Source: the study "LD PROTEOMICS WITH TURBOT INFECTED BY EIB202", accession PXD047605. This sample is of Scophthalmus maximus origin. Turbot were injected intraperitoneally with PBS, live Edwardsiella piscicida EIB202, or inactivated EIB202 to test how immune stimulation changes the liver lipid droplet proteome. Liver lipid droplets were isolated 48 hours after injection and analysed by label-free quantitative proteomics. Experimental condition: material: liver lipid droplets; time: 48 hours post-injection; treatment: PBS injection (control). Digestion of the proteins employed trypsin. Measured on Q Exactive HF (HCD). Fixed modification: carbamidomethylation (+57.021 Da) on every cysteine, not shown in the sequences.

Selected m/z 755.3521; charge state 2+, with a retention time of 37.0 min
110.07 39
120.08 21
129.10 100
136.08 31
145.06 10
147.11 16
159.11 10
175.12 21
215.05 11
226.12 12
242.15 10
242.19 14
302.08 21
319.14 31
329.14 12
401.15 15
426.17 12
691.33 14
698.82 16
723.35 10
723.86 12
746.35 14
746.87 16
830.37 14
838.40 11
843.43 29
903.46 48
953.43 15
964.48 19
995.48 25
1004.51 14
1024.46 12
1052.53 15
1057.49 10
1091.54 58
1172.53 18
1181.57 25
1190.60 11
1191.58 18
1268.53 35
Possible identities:
  LKDEADFCVIHY, 99%
Calculated mass: 1508.6970 Da
Precursor error: -4.8 ppm
Backbone bonds with an ion: 7 of 11
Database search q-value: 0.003
Observed mass: 1508.690 Da
Peptide ends: one end was not made by the enzyme
Residues whose order the peaks leave open: D3-E4, C8-I10, H11-Y12
Fragment matches:
- y2, 319.14
- y5, 691.33
- y6, 838.40
- y7, 953.43
- y8, 1024.46
- y10, 1268.53
- y11++, 698.82
- b2, 242.19
- b10, 1191.58
- precursor-H2O++, 746.35
- imm H, 110.07
- imm F, 120.08
- imm Y, 136.08